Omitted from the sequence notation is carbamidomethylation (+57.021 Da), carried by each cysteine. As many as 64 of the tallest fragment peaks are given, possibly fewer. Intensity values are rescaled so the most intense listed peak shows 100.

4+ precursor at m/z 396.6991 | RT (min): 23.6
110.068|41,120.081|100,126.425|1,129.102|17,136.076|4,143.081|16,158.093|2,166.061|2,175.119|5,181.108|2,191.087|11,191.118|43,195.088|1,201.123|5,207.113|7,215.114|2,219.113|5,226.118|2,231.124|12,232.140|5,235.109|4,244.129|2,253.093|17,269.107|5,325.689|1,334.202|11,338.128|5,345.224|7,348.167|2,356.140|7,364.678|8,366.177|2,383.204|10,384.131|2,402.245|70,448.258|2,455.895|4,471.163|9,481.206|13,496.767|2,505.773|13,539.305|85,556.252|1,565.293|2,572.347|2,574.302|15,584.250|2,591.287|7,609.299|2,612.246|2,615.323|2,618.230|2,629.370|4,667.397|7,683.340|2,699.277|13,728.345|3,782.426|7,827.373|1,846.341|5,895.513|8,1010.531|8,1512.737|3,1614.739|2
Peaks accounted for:
175.119  y1
232.140  y2
345.224  y3
402.245  y4
539.305  y5
667.397  y6
334.202  y6++
782.426  y7
895.513  y8
448.258  y8++
1010.531  y9
505.773  y9++
574.302  y10++
383.204  y10+++
683.340  y12++
455.895  y12+++
1512.737  y13
219.113  b2
158.093  y1-NH3
215.114  y2-NH3
325.689  y6-NH3++
496.767  y9-H2O++
565.293  y10-H2O++
191.118  a2
195.088  int HG
207.113  int FS-CO
235.109  int FS
244.129  int DK
253.093  int HD
269.107  int MH
338.128  int SMH-H2O
356.140  int SMH
366.177  int HDI
384.131  int MHD
471.163  int SMHD
481.206  int HDID
120.081  F immonium
Best match: AFSMHDIDKHGIGR [99%]
Modified residues: none; Elemental formula: C68H106N22O20S; Calculated monoisotopic mass: 1582.7674 Da; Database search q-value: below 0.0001; From protein: Arginase (SMACR_03556, A0A8S9A3X1); Residues: 253-266; Species: Sordaria macrospora; Measured neutral mass: 1582.767 Da; Order taken from the database: S3-M4

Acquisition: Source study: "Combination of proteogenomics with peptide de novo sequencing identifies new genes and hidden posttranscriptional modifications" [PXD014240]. Species: Sordaria macrospora. Sample details: strain: R19027 (wild type); genotype: wild type; genome: PRJNA391581; material: mycelium; time: 7 days; medium: BMM liquid medium; method: trypsin digestion, pH 8. The proteins underwent trypsin digestion.